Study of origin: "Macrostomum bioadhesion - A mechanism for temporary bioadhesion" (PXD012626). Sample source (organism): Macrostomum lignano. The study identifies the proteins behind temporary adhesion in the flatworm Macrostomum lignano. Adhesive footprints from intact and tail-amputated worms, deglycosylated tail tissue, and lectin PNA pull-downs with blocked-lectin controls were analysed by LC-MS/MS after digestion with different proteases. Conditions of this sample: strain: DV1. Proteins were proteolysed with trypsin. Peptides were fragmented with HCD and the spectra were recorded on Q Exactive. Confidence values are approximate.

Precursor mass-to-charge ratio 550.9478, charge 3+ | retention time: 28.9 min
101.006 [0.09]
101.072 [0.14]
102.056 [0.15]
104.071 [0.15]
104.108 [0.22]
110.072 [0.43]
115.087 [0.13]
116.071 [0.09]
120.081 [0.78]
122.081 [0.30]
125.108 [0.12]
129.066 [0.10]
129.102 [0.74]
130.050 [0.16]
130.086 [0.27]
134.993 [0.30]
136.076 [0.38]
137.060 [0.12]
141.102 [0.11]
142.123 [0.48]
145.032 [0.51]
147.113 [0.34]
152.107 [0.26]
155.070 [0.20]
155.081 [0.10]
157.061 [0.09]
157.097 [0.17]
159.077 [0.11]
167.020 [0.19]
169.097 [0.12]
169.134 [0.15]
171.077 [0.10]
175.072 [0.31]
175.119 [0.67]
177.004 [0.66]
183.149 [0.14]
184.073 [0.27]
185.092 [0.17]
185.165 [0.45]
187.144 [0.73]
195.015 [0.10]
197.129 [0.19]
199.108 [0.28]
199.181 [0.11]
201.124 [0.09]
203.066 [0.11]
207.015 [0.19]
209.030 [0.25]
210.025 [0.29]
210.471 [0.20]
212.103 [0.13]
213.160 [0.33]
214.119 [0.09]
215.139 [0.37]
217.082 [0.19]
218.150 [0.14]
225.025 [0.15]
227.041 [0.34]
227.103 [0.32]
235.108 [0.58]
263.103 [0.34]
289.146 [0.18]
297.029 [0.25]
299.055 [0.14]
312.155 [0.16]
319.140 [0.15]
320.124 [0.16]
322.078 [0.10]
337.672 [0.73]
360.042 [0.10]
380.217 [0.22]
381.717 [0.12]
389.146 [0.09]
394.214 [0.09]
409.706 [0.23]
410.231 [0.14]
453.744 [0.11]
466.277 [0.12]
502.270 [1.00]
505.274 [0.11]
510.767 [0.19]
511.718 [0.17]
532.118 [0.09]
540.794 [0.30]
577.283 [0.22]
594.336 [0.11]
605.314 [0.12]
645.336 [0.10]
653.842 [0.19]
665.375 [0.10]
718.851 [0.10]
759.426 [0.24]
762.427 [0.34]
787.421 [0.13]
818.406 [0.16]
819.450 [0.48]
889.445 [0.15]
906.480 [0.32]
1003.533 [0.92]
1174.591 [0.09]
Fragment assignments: 101.072 = imm Q | 120.081 = imm F | 136.076 = imm Y | 175.119 = y1 | 187.144 = a2 | 197.129 = b2-H2O | 215.139 = b2 | 312.155 = b3-H2O | 319.140 = internal FGN | 320.124 = internal DFG | 381.717 = y6++ | 410.231 = y7++ | 453.744 = y8++ | 466.277 = y3 | 502.270 = y9++ | 594.336 = y4 | 665.375 = y5 | 718.851 = y13++ | 762.427 = y6 | 819.450 = y7 | 889.445 = y8-NH3 | 906.480 = y8 | 1003.533 = y9 | 1174.591 = y11
Candidates:
#1 LTDFGNPSGPAQYKR | high, 99%
PTMs: none; Calculated mass: 1649.8162 Da; Mass error: +3.3 ppm; Intensity explained: 32%; Bonds covered: 10 of 14; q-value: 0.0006; Observed mass: 1649.822 Da